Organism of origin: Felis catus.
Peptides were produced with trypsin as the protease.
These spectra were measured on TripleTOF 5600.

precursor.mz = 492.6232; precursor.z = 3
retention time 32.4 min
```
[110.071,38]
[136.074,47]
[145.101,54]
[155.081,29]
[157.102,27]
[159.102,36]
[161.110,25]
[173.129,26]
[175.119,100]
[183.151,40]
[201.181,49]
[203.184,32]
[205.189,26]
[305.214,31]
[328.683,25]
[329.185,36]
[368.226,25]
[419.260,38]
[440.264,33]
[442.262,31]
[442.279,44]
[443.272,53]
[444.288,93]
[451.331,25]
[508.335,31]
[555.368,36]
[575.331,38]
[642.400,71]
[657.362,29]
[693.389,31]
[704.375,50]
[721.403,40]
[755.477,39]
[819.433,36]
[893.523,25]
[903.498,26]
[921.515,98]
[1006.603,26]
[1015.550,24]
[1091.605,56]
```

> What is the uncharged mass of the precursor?
1474.848 Da; that is (m/z − 1.00728) times 3.

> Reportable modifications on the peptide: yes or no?
Yes, record an iTRAQ 8-plex tag on the N-terminus.

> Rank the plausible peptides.
(+304.21)-RMELSLGPIR
Conf.: 0.99

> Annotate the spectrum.
175.119 y1, 921.515 b5, 642.400 y6, 1091.605 b7, 704.375 b3-NH3, 442.279 y4, 721.403 b3, 755.477 y7, 575.331 b2-NH3, 555.368 y5, 305.214 intact tag, 693.389 a3, 155.081 int GP, 903.498 b5-H2O, 368.226 y3-NH3, 893.523 a5, 1015.550 y9